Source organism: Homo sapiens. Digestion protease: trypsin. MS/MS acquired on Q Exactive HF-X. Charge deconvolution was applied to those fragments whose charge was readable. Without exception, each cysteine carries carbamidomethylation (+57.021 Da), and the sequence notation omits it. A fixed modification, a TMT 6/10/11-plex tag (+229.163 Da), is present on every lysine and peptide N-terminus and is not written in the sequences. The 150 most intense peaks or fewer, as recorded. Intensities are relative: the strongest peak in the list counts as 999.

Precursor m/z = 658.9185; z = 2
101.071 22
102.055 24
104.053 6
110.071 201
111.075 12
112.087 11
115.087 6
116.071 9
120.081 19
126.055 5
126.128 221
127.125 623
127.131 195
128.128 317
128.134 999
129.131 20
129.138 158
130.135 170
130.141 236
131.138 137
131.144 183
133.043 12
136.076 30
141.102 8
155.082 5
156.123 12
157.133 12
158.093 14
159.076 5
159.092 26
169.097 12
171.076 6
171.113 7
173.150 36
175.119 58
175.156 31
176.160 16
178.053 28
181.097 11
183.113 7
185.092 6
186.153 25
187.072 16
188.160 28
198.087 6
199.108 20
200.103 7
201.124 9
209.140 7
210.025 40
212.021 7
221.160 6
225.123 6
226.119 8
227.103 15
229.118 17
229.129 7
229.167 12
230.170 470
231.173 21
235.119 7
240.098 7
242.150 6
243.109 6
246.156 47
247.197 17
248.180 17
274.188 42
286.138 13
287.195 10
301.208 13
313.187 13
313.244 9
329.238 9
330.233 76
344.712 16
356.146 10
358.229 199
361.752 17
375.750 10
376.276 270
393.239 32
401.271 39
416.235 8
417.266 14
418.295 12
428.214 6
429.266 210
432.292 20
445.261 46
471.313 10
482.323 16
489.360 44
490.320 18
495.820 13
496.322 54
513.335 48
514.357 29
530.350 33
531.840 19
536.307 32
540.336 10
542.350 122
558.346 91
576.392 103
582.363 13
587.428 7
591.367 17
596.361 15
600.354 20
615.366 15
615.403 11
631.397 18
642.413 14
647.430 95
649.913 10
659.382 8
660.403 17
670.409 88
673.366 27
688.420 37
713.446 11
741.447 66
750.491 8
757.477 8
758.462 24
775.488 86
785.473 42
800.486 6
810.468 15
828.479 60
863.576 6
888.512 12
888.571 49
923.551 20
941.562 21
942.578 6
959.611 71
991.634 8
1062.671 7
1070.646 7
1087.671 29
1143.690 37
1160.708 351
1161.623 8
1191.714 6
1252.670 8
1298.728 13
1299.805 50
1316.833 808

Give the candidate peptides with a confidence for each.
1) QAIQASIK - 99%

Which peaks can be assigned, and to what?
376.28	y1
489.36	y2
576.39	y3
647.43	y4
775.49	y5
888.57	y6
959.61	y7
358.23	b1
429.27	b2
542.35	b3
670.41	b4
741.45	b5
828.48	b6
941.56	b7
757.48	y5-H2O
758.46	y5-NH3
942.58	y7-NH3
810.47	b6-H2O
923.55	b7-H2O
330.23	a1
401.27	a2
514.36	a3
642.41	a4
713.45	a5
800.49	a6
649.91	parent-H2O 2+
1316.83	parent
313.19	internal-AIQ
101.07	immonium Q
230.17	tag ion
126.13	tag reporter
127.13	tag reporter
127.13	tag reporter
128.13	tag reporter
128.13	tag reporter
129.13	tag reporter
129.14	tag reporter
130.14	tag reporter
130.14	tag reporter
131.14	tag reporter
131.14	tag reporter
231.17	tag ion iso1

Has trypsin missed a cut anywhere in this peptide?
No missed cleavages.

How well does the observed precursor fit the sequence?
Theoretical m/z 658.9187; mass error -0.4 ppm.

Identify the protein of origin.
N-acetylgalactosaminyltransferase 7 (GALNT7, Q86SF2), residues 164 to 171.

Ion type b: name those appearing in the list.
b1, b2, b3, b4, b5, b6 and b7.